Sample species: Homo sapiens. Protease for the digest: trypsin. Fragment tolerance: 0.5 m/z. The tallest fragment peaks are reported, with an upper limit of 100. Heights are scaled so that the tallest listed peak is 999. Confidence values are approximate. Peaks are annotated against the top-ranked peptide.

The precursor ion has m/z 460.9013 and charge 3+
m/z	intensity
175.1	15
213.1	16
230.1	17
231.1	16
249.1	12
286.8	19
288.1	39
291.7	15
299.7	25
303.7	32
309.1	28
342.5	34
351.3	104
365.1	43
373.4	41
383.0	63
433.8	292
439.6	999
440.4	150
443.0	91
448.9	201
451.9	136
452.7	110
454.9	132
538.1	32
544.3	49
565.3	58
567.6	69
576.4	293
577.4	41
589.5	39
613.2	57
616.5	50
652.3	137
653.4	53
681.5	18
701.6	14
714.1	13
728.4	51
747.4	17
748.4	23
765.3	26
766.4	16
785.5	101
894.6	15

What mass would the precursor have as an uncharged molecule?
From (m/z − 1.00728) × 3 we get 1379.682 Da.

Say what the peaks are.
565.3 = y_4, 652.3 = y_5, 765.3 = y_6, 616.5 = b_5, 309.1 = b_5(2+), 748.4 = y_6-17, 439.6 = y_7-17(2+), 299.7 = b_5-18(2+), 454.9 = precursor-18(3+), 653.4 = y_5+i, 766.4 = y_6+i

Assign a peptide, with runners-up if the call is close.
{"RTKTEISEM[+15.9949]NR": "98%"}

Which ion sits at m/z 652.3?
m/z 652.3 is assigned as y_5, that is, the last 5 residues (SEMNR), charge 1+.

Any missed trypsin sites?
The number of missed sites is 2: after R1 and K3.

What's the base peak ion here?
m/z 439.6, ion y_7-17(2+), the last 7 residues (EISEMNR), charge 2+ after loss of ammonia.